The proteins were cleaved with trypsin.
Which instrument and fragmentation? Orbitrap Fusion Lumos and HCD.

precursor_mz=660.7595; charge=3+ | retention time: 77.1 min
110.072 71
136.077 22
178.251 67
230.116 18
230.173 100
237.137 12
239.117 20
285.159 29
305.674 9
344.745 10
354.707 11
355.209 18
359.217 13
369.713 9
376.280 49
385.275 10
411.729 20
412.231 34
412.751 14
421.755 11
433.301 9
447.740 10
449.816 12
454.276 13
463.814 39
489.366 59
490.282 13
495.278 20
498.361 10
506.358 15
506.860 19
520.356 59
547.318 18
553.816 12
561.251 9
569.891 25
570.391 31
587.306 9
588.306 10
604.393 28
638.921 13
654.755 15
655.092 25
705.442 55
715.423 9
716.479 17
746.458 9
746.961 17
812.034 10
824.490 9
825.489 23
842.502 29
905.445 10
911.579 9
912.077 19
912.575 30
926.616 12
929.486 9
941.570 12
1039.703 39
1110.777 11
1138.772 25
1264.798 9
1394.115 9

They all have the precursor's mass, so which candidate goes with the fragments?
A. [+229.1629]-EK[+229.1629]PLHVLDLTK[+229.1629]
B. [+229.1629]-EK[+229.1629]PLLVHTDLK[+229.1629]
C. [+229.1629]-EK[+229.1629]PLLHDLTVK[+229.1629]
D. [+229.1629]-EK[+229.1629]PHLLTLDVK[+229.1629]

B, which is [+229.1629]-EK[+229.1629]PLLVHTDLK[+229.1629].

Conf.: 99%
Peak labels: 110.072 Imm-H | 230.173 intact tag | 237.137 int. VH | 239.117 int. HT | 359.217 b1 | 376.280 y1 | 412.751 y5-H2O++ | 421.755 y5++ | 463.814 b4++ | 489.366 y2 | 520.356 b5++ | 569.891 b6++ | 570.391 b6++ iso1 | 604.393 y3 | 654.755 parent-H2O+++ | 655.092 parent-H2O+++ iso1 | 705.442 y4 | 716.479 b2 | 746.458 b9++ | 824.490 y5-H2O | 842.502 y5 | 926.616 b4 | 941.570 y6 | 1039.703 b5 | 1110.777 a6 | 1138.772 b6 | 1264.798 y9